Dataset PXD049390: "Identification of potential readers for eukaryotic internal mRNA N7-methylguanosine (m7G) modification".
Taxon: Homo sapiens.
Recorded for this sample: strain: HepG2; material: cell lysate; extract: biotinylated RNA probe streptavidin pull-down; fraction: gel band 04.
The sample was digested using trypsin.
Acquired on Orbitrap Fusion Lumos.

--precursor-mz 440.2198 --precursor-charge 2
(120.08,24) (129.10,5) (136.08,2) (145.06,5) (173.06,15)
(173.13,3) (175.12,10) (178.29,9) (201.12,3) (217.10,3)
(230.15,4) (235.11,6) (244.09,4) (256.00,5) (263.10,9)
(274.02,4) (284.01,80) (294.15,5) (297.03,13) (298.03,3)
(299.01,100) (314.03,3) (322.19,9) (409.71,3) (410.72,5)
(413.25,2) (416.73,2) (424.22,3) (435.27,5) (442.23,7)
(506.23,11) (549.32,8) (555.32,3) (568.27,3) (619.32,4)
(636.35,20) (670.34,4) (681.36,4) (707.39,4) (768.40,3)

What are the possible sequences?
1. DGASNIFR 99%

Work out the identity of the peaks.
120.08 immonium F
145.06 a2
173.06 b2
175.12 y1
244.09 b3
322.19 y2
435.27 y3
549.32 y4
619.32 y5-NH3
636.35 y5
707.39 y6

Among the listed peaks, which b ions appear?
b2 and b3.

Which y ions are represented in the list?
y1, y2, y3, y4, y5 and y6.